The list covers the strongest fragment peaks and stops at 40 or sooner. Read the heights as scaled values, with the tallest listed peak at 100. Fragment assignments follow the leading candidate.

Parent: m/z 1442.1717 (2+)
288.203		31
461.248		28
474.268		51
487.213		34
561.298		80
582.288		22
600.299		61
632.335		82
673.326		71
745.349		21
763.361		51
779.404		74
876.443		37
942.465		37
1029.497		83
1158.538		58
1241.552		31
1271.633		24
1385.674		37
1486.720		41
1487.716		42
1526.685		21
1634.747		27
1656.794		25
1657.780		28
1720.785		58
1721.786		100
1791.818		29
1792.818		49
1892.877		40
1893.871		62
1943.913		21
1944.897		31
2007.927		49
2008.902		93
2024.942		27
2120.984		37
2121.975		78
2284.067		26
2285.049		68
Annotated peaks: y2 +LR (288.203) | y4 +GE (474.268) | y5 +S (561.298) | y6 +A (632.335) | y7 +F (779.404) | y8 +Y (942.465) | y9 +S (1029.497) | y10 +E (1158.538) | y11 +L (1271.633) | y12 +N (1385.674) | y13 +T (1486.720) | y15 +SM(ox) (1720.785) | y16 +A (1791.818) | y17 +T (1892.877) | y19 +LD (2120.984) | y20 +Y (2284.067) | b5 (487.213) | b6 +L (600.299) | b7 +Y (763.361) | b8 +L (876.443) | y15-CH4SO (1656.794) | b6-H2O (582.288) | b7-H2O (745.349) | y13+i (1487.716) | y15+i (1721.786) | y16+i (1792.818) | y17+i (1893.871) | y19+i (2121.975)
Proposed peptides:
#1 SDVQGLYLDTASM(ox)TNLESYFASGELR 99%
Calculated mass: 2882.3280 Da
Precursor mass error: +0.3 ppm
Matched intensity: 73%
Bond coverage: 18 of 25
Neutral mass: 2882.329 Da

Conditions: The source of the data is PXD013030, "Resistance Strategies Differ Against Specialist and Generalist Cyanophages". Digestion of the proteins employed trypsin. Instrument: Q Exactive (fragmentation by HCD).